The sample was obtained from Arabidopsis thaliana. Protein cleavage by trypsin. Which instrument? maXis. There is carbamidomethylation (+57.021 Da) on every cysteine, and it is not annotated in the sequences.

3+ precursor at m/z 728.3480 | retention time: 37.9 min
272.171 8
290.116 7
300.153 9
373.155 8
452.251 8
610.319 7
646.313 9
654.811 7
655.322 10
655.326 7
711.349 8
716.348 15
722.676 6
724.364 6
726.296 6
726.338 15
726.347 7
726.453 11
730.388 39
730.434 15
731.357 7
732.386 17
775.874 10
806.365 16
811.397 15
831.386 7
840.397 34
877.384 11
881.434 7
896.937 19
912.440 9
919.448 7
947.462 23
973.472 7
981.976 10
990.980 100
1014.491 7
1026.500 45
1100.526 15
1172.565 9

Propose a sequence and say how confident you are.
MASTLEELHASTTSNSAFGTK (confidence 99%)

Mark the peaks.
452.251 -> y4, 610.319 -> y6, 724.364 -> y7, 811.397 -> y8, 912.440 -> y9, 1100.526 -> y11, 654.811 -> y13²⁺, 711.349 -> y14²⁺, 775.874 -> y15²⁺, 840.397 -> y16²⁺, 896.937 -> y17²⁺, 947.462 -> y18²⁺, 990.980 -> y19²⁺, 1026.500 -> y20²⁺, 290.116 -> b3, 831.386 -> y16-H2O²⁺, 981.976 -> y19-H2O²⁺, 373.155 -> b4-H2O, 722.676 -> precursor-NH3³⁺

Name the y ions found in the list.
y4, y6, y7, y8, y9, y11, y13, y14, y15, y16, y17, y18, y19 and y20.

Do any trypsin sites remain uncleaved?
There are none.

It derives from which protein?
Non-lysosomal glucosylceramidase (C24_LOCUS25065, A0A5S9YEW5), residues 507 to 527; number of other genes with the same peptide: 5.

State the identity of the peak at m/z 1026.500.
m/z 1026.500 is y20²⁺: the last 20 residues (ASTLEELHASTTSNSAFGTK), charge 2+.